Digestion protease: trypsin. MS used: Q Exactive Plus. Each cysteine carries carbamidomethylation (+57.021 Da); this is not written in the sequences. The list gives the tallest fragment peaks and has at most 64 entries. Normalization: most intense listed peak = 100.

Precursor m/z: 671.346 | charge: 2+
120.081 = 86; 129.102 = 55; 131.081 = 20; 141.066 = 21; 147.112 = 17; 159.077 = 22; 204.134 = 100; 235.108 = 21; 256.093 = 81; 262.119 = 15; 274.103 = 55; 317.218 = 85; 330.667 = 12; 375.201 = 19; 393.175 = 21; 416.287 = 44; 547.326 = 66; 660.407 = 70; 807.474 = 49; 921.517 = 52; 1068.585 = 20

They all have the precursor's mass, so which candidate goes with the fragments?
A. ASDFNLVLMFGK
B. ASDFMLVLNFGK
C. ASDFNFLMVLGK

Best fit: C
b and y ions with a match: 7 for A, 6 for B and 11 for C.

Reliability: high
Fragment annotation:
147.112,y1
204.134,y2
317.218,y3
416.287,y4
547.326,y5
660.407,y6
807.474,y7
921.517,y8
1068.585,y9
159.077,b2
274.103,b3
129.102,y1-H2O
141.066,b2-H2O
256.093,b3-H2O
131.081,a2
262.119,int FN
375.201,int NFL
120.081,immonium F